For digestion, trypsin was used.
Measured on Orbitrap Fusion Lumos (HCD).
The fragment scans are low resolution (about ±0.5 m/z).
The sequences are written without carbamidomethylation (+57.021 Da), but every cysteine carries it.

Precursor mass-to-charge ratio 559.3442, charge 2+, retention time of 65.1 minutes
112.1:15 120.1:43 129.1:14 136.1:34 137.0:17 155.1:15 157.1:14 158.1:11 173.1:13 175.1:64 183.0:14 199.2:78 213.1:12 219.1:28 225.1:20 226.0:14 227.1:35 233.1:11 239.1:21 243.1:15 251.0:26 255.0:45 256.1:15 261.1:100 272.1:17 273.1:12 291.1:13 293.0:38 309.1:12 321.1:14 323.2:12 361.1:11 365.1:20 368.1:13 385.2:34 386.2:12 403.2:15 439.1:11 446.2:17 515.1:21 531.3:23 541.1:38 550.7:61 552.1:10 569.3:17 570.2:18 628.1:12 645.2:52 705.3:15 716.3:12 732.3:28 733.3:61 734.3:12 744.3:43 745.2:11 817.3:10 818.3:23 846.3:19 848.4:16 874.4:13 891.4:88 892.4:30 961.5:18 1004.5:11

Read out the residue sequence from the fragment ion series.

Neutral precursor mass: 1116.674 Da, from m/z 559.3442 at charge 2+.

Starting from water plus a proton (19.018), the y series reads from the C-terminus:
y1 175.1: +156.1 = R
y3 403.2: +228.1 = a gap that fits D + L/I, or E + V, or M + P, or N + N (order open)
y4 531.3: +128.1 = K/Q
y5 645.2: +113.9 = N
y6 744.3: +99.1 = V
y7 891.4: +147.1 = F
y8 1004.5: +113.1 = L/I
Intact peptide (MH+) less the final y ion: 113.2 = L/I

Reading, N- to C-terminus: LLFVN(K/Q){228.1}R (unresolved stretches are given as masses). Any L could be I.

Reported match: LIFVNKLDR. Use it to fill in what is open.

LD weighs 228.111, for the gap of 228.1.
Its calculated mass is 1116.666 Da, and the precursor gives 1116.674.

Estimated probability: 0.99
Annotation: {"Imm-F": 120.1, "y1-H2O": 157.1, "y1": 175.1, "a2": 199.2, "b2": 227.1, "y2-H2O": 272.1, "y5(2+)": 323.2, "y3-H2O": 385.2, "y3": 403.2, "y7(2+)": 446.2, "y4": 531.3, "p-H2O(2+)": 550.7, "b5-H2O": 569.3, "b5-NH3": 570.2, "y5": 645.2, "y6": 744.3, "y6 iso1": 745.2, "y7-NH3": 874.4, "y7": 891.4, "y7 iso1": 892.4, "y8": 1004.5}